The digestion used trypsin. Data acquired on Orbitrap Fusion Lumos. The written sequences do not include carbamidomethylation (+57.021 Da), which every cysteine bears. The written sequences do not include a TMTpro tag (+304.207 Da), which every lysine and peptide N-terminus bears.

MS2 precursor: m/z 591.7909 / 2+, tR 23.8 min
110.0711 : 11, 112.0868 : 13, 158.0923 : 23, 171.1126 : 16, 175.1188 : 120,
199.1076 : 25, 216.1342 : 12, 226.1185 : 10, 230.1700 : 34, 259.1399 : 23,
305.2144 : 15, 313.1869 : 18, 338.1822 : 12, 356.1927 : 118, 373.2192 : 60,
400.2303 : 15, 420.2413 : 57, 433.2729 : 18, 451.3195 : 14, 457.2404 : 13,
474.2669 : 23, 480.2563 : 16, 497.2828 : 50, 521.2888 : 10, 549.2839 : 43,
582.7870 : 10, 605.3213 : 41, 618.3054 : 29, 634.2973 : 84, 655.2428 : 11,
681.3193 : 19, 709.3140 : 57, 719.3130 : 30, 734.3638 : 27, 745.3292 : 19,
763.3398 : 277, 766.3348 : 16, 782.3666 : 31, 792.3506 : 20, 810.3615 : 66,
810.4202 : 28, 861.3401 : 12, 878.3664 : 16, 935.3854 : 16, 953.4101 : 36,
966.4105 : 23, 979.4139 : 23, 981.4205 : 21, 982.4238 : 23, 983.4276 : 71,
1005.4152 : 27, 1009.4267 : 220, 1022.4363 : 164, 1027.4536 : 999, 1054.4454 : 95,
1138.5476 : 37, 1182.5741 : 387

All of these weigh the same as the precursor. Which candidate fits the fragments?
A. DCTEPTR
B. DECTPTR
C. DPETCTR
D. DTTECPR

B fits best.

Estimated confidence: 0.99
Labelled peaks:
- 112.09: imm. R-NH3
- 158.09: y1-NH3
- 175.12: y1
- 259.14: y2-NH3
- 305.21: tag ion
- 356.19: y3-NH3
- 373.22: y3
- 420.24: b1
- 457.24: y4-NH3
- 474.27: y4
- 521.29: a2
- 549.28: b2
- 582.79: precursor-H2O^2
- 634.30: y5
- 681.32: a3
- 709.31: b3
- 745.33: y6-H2O
- 763.34: y6
- 782.37: a4
- 792.35: b4-H2O
- 810.36: b4
- 1182.57: precursor